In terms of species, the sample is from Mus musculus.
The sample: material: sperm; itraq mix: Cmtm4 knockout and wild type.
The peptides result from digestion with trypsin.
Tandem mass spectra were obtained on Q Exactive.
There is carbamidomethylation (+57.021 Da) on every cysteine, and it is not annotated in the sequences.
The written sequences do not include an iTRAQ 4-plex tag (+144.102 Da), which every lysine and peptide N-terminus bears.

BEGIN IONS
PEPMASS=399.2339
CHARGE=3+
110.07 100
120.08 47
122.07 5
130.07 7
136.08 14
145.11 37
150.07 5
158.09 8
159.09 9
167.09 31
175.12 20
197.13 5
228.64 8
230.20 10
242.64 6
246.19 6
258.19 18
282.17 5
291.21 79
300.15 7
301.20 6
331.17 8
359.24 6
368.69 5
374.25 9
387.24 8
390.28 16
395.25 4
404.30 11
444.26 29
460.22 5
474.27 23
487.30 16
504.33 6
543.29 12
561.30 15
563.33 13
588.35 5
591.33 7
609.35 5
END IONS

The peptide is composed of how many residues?
Its length is 8 residues.

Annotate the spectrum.
- 291.21: y1
- 390.28: y2
- 504.33: y3
- 258.19: b1
- 387.24: b2
- 444.26: b3
- 591.33: b4
- 487.30: y3-NH3
- 588.35: y4-NH3
- 230.20: a1
- 359.24: a2
- 563.33: a4
- 120.08: imm. F
- 145.11: intact tag

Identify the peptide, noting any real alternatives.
{"IEGFTNVK": "99%"}